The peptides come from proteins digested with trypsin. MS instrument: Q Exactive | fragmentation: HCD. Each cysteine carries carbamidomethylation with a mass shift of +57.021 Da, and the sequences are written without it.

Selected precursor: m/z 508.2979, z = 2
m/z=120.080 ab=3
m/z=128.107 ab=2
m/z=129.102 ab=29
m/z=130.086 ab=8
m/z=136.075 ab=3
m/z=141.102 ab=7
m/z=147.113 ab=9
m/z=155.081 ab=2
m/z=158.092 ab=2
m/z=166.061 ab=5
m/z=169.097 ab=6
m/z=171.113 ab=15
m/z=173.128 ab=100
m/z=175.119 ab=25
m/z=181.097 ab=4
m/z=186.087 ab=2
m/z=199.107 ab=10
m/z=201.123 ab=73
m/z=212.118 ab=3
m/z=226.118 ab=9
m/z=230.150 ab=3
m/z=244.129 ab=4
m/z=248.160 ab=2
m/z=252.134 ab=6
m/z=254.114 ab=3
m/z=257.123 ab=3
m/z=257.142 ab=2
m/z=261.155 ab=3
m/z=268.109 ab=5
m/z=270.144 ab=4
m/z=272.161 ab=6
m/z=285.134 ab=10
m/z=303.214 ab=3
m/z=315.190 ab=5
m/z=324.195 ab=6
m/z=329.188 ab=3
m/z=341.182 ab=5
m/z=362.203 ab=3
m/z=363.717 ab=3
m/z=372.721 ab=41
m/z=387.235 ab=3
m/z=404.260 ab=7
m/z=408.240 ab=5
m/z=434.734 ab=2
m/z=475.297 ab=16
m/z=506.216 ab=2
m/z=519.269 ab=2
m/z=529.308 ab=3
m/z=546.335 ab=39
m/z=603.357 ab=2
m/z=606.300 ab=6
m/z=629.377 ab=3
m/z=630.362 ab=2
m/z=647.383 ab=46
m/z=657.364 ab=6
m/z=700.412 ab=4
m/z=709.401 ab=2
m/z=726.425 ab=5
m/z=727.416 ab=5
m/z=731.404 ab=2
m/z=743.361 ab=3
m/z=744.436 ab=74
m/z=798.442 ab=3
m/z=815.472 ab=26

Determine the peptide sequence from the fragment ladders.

The precursor sits at m/z 508.2979 with charge 2+, so the neutral mass is 1014.581 Da.

y ions: C-terminus first, starting mass water plus a proton (19.018):
y1 175.119: +156.101 = R
y2 303.214: +128.095 = K
y3 404.260: +101.046 = T
y4 475.297: +71.037 = A
y5 546.335: +71.038 = A
y6 647.383: +101.048 = T
y7 744.436: +97.053 = P
y8 815.472: +71.036 = A
MH+ - last y ion: 200.12 = a gap consistent with L/I + S, or T + V

b ions: N-terminus first, starting mass one proton (1.007):
b2 201.123: +200.116 = a gap consistent with L/I + S, or T + V
b3 272.161: +71.038 = A

Putting the steps together: [gap 200.116]APTAATKR. This is not a full sequence.

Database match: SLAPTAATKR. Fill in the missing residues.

Gap 200.116 -> SL (200.116)
Its calculated mass is 1014.582 Da, and the precursor gives 1014.581.

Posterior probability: 99%
Identified fragments: 173.128 [a(2)], 744.436 [y(7)], 201.123 [b(2)], 647.383 [y(6)], 372.721 [y(7)^2], 546.335 [y(5)], 815.472 [y(8)], 175.119 [y(1)], 475.297 [y(4)], 171.113 [internal PT-28], 199.107 [internal PT], 226.118 [internal TAA-18], 141.102 [internal AP-28], 404.260 [y(3)], 169.097 [internal AP], 252.134 [internal APT-18], 324.195 [y(6)^2], 272.161 [b(3)], 727.416 [y(7)-17], 726.425 [y(7)-18], 341.182 [internal APTA], 408.240 [y(8)^2], 315.190 [y(6)-18^2], 270.144 [internal APT], 181.097 [internal PT-18], 244.129 [internal TAA], 798.442 [y(8)-17], 363.717 [y(7)-18^2], 230.150 [internal TK], 629.377 [y(6)-18], 529.308 [y(5)-17], 303.214 [y(2)], 387.235 [y(3)-17], 630.362 [y(6)-17], 158.092 [y(1)-17]